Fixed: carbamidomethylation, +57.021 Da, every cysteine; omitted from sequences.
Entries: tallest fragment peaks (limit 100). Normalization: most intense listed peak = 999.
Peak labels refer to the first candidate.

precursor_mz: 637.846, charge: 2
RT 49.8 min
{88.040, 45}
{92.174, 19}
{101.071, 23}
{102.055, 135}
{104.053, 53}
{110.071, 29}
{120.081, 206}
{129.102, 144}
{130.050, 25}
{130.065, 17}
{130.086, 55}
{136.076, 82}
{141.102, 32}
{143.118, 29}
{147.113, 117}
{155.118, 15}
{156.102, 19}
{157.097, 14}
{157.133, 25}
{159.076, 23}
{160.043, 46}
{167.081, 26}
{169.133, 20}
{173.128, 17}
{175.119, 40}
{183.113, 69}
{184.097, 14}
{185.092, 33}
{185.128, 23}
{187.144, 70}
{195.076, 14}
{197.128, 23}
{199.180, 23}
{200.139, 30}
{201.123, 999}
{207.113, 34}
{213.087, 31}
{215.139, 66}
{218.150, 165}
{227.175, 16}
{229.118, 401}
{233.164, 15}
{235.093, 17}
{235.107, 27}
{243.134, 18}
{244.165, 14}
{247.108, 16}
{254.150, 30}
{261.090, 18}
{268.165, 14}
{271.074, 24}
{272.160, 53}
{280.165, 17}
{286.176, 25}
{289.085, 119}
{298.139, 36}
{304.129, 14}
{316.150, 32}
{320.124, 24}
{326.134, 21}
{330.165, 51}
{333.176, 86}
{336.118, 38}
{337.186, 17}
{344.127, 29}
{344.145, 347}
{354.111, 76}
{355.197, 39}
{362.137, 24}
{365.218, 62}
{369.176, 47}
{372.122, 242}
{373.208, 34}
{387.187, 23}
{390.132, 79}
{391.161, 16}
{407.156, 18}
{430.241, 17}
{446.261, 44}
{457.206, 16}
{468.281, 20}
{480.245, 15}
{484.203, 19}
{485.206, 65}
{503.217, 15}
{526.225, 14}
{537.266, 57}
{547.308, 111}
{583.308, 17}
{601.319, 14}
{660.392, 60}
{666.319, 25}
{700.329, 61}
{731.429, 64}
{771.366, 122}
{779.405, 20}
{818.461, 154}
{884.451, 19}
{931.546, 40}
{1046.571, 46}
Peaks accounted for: 88.040 a1, 129.102 y1-H2O, 130.086 y1-NH3, 147.113 y1, 157.133 int. AI-CO, 159.076 int. SA, 185.128 int. AI, 187.144 int. IT-CO, 197.128 int. IT-H2O, 200.139 y2-H2O, 201.123 a2, 215.139 int. IT, 218.150 y2, 229.118 b2, 254.150 int. LSA-H2O, 268.165 int. AIT-H2O, 272.160 int. LSA, 286.176 int. AIT, 316.150 a3, 326.134 b3-H2O, 330.165 int. TLD, 333.176 y3, 344.145 b3, 373.208 int. SAIT, 387.187 int. DLSA, 446.261 y4, 547.308 y5, 660.392 y6, 731.429 y7, 818.461 y8, 931.546 y9, 1046.571 y10
Call: DLDLSAITLDAK
Probability: 0.99
Competing matches: none in contention
Modified residues: none; Formula: C55H95N13O21; Theoretical neutral mass: 1273.6765 Da; Bond coverage: 10 of 11; Source protein: Exported nuclease (VSAL_I1364, B6EKG4); Position in protein: 76-87; Neutral mass: 1273.677 Da

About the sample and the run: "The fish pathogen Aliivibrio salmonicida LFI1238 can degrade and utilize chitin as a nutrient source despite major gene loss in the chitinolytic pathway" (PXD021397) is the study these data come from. The sample was sourced from Aliivibrio salmonicida LFI1238. Digestion protease: trypsin. Fragmentation: HCD; instrument: Q Exactive.